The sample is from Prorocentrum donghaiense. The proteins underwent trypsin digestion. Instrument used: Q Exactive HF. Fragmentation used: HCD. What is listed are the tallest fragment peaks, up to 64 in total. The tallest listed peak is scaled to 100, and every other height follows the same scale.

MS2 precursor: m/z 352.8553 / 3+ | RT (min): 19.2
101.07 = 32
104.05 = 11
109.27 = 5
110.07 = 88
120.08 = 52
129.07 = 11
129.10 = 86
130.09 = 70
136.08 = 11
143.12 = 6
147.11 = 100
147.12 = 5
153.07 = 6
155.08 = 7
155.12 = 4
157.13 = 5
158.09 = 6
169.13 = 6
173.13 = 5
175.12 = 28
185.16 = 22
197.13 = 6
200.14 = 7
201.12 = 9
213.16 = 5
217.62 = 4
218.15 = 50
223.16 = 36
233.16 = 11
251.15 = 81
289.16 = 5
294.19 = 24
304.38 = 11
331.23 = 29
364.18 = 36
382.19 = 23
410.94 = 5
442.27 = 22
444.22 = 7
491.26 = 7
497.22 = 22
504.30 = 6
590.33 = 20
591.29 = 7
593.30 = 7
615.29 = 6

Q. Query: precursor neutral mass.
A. 1055.544 Da, obtained as 3 × (m/z − 1.00728).

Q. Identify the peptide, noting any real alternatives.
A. HLMDTQLAK (prob. 99%)

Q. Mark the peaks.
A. 147.11 y1, 110.07 imm(H), 129.10 y1-18, 251.15 b2, 130.09 y1-17, 218.15 y2, 364.18 b3-18, 223.16 a2, 101.07 imm(Q), 331.23 y3, 382.19 b3, 497.22 b4, 442.27 y4-17, 104.05 imm(M), 201.12 y2-17, 200.14 y2-18

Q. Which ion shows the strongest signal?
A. The annotation at m/z 147.11 is y1, which stands for the last residue (K), charge 1+.